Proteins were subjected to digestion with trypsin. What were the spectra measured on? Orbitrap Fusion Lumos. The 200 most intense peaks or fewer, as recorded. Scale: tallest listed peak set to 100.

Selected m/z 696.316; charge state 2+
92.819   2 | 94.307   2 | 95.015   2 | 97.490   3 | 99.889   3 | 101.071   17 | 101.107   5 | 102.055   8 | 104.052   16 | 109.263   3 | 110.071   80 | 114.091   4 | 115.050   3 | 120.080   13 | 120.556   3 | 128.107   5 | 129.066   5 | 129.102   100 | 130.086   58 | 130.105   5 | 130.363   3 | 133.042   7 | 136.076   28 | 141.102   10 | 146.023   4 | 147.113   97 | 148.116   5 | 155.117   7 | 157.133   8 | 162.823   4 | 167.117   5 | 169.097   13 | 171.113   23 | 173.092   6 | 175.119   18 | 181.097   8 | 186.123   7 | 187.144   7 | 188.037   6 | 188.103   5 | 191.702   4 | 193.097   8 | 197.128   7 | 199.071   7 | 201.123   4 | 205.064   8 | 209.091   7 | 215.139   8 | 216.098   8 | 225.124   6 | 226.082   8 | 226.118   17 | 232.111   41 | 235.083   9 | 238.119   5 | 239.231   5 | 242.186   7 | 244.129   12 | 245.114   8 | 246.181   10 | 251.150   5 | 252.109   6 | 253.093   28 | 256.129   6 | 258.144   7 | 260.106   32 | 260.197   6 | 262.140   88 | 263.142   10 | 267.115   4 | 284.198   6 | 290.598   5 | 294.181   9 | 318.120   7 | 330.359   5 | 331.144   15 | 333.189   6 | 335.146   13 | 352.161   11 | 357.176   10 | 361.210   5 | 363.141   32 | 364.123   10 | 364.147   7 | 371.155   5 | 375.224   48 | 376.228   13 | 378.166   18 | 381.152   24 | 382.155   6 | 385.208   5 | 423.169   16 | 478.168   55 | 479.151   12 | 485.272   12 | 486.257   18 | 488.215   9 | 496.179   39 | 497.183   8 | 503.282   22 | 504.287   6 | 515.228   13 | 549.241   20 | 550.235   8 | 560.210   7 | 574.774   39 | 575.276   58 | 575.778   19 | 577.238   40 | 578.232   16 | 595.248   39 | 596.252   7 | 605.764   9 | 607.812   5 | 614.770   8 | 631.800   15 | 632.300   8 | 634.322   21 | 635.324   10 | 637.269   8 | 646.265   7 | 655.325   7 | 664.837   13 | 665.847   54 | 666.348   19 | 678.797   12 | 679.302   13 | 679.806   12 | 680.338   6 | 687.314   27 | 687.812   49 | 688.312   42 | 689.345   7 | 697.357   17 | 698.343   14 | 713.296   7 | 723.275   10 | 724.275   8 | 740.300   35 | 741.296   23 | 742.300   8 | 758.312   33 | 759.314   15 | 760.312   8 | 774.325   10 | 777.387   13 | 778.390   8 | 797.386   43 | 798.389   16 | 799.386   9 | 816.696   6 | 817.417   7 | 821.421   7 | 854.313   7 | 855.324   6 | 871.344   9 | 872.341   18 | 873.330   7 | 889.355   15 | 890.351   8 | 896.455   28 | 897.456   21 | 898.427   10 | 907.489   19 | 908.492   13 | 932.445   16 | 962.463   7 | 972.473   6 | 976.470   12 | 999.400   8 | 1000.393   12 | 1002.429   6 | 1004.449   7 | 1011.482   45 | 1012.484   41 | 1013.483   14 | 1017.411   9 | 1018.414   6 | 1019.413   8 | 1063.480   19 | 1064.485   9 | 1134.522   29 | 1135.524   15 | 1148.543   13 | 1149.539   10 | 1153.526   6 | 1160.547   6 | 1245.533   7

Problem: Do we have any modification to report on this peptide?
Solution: Modifications to report: none.

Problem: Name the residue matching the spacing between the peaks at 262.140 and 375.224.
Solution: Subtraction gives 113.084, which matches the residue mass of leucine or isoleucine (L/I) (113.084).

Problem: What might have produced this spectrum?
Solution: ENHDVYMQLDK
Estimated probability: 99%
Could also be: none in contention

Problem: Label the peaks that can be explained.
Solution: [(147.113, "y1 +K"), (262.140, "y2 +D"), (375.224, "y3 +L"), (503.282, "y4 +Q"), (634.322, "y5 +M"), (797.386, "y6 +Y"), (896.455, "y7 +V"), (1011.482, "y8 +D"), (1148.543, "y9 +H"), (574.774, "y9^2+"), (631.800, "y10^2+ +N"), (381.152, "b3 +ENH"), (496.179, "b4 +D"), (595.248, "b5 +V"), (758.312, "b6 +Y"), (889.355, "b7 +M"), (1017.411, "b8 +Q"), (129.102, "y1-18"), (130.086, "y1-17"), (244.129, "y2-18"), (245.114, "y2-17"), (485.272, "y4-18"), (486.257, "y4-17"), (226.082, "b2-18"), (363.141, "b3-18"), (364.123, "b3-17"), (478.168, "b4-18"), (479.151, "b4-17"), (577.238, "b5-18"), (740.300, "b6-18"), (871.344, "b7-18"), (999.400, "b8-18"), (102.055, "a1"), (216.098, "a2"), (687.314, "precursor-18^2+"), (232.111, "int MQ-28"), (252.109, "int NH"), (253.093, "int HD"), (260.106, "int MQ"), (352.161, "int HDV"), (357.176, "int QLD"), (378.166, "int DVY"), (423.169, "int YMQ"), (488.215, "int MQLD"), (515.228, "int HDVY"), (101.071, "Imm-Q"), (101.107, "Imm-K"), (104.052, "Imm-M"), (110.071, "Imm-H"), (136.076, "Imm-Y"), (130.105, "y1-18 isotope"), (148.116, "y1 isotope"), (263.142, "y2 isotope"), (364.147, "b3-18 isotope"), (376.228, "y3 isotope"), (382.155, "b3 isotope"), (497.183, "b4 isotope"), (504.287, "y4 isotope"), (596.252, "b5 isotope"), (632.300, "y10^2+ isotope"), (635.324, "y5 isotope"), (759.314, "b6 isotope"), (760.312, "b6 2nd isotope"), (798.389, "y6 isotope"), (799.386, "y6 2nd isotope"), (890.351, "b7 isotope"), (897.456, "y7 isotope"), (1012.484, "y8 isotope"), (1013.483, "y8 2nd isotope"), (1018.414, "b8 isotope"), (1149.539, "y9 isotope")]

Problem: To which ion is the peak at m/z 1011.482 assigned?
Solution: The ion at m/z 1011.482 is y8, corresponding to the last 8 residues (DVYMQLDK), charge 1+.

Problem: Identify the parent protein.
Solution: Alkaline phosphatase family protein (CTI16_11080, A0AAJ3V8Y9), residues 260 to 270 (other genes whose proteins hold it: 13).